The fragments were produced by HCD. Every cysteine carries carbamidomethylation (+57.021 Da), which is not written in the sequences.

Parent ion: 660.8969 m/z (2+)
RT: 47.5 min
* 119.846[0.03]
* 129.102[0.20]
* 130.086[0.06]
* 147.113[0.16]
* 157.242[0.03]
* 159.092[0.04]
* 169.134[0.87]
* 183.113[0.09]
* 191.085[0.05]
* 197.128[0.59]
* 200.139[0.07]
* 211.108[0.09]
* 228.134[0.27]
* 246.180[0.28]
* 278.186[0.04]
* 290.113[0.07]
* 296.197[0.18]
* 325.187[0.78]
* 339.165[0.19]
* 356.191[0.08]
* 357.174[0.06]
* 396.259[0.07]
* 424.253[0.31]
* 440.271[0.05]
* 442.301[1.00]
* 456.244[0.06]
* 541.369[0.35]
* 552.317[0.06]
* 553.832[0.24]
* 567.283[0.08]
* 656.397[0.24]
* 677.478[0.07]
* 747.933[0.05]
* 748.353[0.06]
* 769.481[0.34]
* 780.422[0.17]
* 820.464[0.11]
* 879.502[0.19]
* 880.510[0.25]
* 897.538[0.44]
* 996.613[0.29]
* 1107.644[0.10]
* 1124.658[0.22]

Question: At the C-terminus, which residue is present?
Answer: Residue: lysine (K).

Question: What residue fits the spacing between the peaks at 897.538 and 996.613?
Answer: Subtraction gives 99.075, which matches the residue mass of valine (V) (99.068).

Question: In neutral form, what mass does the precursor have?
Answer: 1319.779 Da; that is (m/z − 1.00728) times 2.

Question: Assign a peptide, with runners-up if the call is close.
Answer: PVQVQLDVPVVK
Est. probability: 99%
Runners-up: n/a

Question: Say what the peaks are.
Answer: 129.102 y1-H2O, 130.086 y1-NH3, 147.113 y1, 169.134 a2, 197.128 b2, 200.139 internal-VQ-CO, 228.134 internal-VQ, 246.180 y2, 296.197 internal-VPV, 325.187 b3, 356.191 internal-QVQ, 357.174 internal-QLD, 396.259 a4, 424.253 b4, 440.271 y8-H2O^2+, 442.301 y4, 456.244 internal-VQLD, 541.369 y5, 552.317 b5, 553.832 y10-H2O^2+, 656.397 y6, 769.481 y7, 780.422 b7, 879.502 b8, 880.510 y8-NH3, 897.538 y8, 996.613 y9, 1107.644 y10-NH3, 1124.658 y10

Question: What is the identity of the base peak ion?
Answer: mz=442.301; ion=y4; description=the last 4 residues (PVVK), charge 1+

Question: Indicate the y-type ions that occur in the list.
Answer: y1, y2, y4, y5, y6, y7, y8, y9 and y10.

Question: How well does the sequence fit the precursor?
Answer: From the calculated m/z, 660.8979, an error of -1.5 ppm follows.

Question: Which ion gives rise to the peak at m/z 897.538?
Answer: Ion: y8. m/z: 897.538. Corresponds to the last 8 residues (QLDVPVVK), charge 1+.